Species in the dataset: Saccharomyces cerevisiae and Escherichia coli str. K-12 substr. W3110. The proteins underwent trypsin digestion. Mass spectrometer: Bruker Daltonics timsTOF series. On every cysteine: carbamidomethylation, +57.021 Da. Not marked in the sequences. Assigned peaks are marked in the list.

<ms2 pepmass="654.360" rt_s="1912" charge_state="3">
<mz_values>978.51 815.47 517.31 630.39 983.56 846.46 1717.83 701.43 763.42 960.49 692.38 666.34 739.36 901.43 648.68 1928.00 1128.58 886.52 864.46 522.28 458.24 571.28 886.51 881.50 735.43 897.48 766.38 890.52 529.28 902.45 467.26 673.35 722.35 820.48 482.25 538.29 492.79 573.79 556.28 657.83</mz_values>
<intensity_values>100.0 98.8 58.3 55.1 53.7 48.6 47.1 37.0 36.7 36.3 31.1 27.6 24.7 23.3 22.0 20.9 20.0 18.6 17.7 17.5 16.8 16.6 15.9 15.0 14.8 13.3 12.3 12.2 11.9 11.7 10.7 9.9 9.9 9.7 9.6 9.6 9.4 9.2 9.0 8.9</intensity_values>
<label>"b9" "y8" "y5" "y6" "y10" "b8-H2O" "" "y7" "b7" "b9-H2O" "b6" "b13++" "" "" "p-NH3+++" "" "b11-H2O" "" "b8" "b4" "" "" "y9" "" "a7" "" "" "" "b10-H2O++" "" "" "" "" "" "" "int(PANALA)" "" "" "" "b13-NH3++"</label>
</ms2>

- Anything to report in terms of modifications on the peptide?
  No, none.

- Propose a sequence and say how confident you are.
  HRDLLGATNPANALAGTLR
Confidence: 0.99

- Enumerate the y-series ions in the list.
  y5, y6, y7, y8, y9 and y10.